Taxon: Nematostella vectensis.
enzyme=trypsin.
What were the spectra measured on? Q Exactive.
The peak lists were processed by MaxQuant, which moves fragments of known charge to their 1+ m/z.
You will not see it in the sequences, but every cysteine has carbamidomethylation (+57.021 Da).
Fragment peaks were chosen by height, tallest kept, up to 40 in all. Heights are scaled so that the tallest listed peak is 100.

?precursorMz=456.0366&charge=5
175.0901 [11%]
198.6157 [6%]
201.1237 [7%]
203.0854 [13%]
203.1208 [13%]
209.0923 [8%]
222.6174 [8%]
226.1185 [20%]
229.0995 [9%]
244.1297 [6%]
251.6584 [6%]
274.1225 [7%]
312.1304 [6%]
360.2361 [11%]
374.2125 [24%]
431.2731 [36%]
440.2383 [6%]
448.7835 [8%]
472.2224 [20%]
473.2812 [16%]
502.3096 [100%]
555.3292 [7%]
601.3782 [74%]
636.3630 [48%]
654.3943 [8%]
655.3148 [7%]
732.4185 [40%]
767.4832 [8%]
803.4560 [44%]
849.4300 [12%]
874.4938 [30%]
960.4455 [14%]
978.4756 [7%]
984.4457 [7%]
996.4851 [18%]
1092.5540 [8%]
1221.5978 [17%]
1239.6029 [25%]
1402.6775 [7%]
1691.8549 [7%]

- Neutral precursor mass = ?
  2275.147 Da, i.e. (m/z − 1.00728) × 5.

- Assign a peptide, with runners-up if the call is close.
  {"DKPMLSSHLTEYAAMVAAGRK": "secure, 99%"}

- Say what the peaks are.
  360.2361 -> y3; 431.2731 -> y4; 502.3096 -> y5; 251.6584 -> y5^2; 601.3782 -> y6; 732.4185 -> y7; 803.4560 -> y8; 874.4938 -> y9; 1691.8549 -> y16; 244.1297 -> b2; 472.2224 -> b4; 1239.6029 -> b11; 1402.6775 -> b12; 226.1185 -> b2-H2O; 655.3148 -> b6-NH3; 1092.5540 -> b10-H2O; 1221.5978 -> b11-H2O; 978.4756 -> b19-H2O^2; 175.0901 -> internal AM-CO; 201.1237 -> internal LS; 203.0854 -> internal AM; 229.0995 -> internal PM; 274.1225 -> internal AAM; 312.1304 -> internal SSH

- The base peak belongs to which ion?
  The peak at m/z 502.3096 is assigned to y5, which represents the last 5 residues (AAGRK), charge 1+.

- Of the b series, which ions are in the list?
  b2, b4, b11 and b12.